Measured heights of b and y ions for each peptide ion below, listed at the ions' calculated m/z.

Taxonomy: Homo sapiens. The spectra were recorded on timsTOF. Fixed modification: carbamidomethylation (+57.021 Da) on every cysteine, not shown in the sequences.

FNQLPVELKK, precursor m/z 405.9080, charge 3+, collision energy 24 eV
(262.119 67%) [b2] (275.208 35%) [y2] (357.231 100%) [y6^2+] (388.292 41%) [y3] (390.177 54%) [b3]
(503.261 43%) [b4] (517.334 57%) [y4] (600.314 34%) [b5] (616.403 87%) [y5] (699.382 44%) [b6]
(713.456 53%) [y6] (826.540 23%) [y7]

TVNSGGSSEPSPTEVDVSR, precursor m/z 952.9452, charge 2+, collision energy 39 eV
(262.151 25%) [y2] (361.219 46%) [y3] (459.220 45%) [b5] (575.315 55%) [y5] (603.273 100%) [b7]
(704.357 53%) [y6] (819.348 72%) [b9] (902.458 66%) [y8] (916.401 58%) [b10] (989.490 100%) [y9]
(1003.433 39%) [b11] (1086.543 81%) [y10] (1215.585 71%) [y11] (1302.617 31%) [y12] (1503.692 74%) [y15]
(1544.671 26%) [b16] (1590.724 48%) [y16]

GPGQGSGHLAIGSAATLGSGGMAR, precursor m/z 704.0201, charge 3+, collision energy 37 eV
(340.162 15%) [b4] (396.193 47%) [b9^2+] (397.183 25%) [b5] (431.712 26%) [b10^2+] (434.218 34%) [y4]
(488.254 25%) [b11^2+] (491.239 6%) [y5] (516.765 35%) [b12^2+] (539.769 35%) [y12^2+] (560.281 10%) [b13^2+]
(578.271 18%) [y6] (595.799 23%) [b14^2+] (624.822 46%) [y14^2+] (631.318 26%) [b15^2+] (635.293 100%) [y7]
(660.340 16%) [y15^2+] (678.295 20%) [b8] (681.842 23%) [b16^2+] (738.384 23%) [b17^2+] (748.377 36%) [y8]
(766.894 22%) [b18^2+] (791.379 25%) [b9] (849.425 23%) [y9] (862.417 23%) [b10] (920.462 9%) [y10]
(975.501 11%) [b11] (991.499 14%) [y11] (1032.522 8%) [b12] (1078.531 11%) [y12] (1119.554 12%) [b13]
(1135.552 39%) [y13] (1190.591 11%) [b14] (1261.628 16%) [b15] (1319.674 9%) [y15]